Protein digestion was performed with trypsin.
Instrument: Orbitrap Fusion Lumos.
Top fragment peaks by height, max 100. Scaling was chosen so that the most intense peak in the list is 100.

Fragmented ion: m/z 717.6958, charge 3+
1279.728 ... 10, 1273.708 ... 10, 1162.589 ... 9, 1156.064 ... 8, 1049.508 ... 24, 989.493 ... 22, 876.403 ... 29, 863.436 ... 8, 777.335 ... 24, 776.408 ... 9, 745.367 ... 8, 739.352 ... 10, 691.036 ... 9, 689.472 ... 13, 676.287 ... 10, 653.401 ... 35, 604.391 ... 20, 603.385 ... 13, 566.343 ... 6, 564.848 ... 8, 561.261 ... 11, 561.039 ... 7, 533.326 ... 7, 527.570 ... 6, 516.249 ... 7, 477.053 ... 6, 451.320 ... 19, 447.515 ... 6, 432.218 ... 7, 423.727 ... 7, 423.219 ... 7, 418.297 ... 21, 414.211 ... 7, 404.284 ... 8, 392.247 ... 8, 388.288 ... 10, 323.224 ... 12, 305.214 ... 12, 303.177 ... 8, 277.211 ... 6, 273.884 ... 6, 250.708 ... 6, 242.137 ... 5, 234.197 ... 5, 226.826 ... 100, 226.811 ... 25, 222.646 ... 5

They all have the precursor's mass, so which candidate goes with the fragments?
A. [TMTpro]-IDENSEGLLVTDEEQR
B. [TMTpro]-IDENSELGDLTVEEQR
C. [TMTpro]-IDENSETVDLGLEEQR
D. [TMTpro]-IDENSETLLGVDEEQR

A ([TMTpro]-IDENSEGLLVTDEEQR). b and y ions matched: 13 for A, 10 for B, 8 for C and 9 for D.

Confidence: confident, 99%
What each peak is: 303.177 y2, 432.218 y3, 561.261 y4, 676.287 y5, 777.335 y6, 876.403 y7, 989.493 y8, 418.297 b1, 533.326 b2, 776.408 b4, 863.436 b5, 1049.508 b7, 1162.589 b8, 414.211 y3-H2O, 305.214 cleaved tag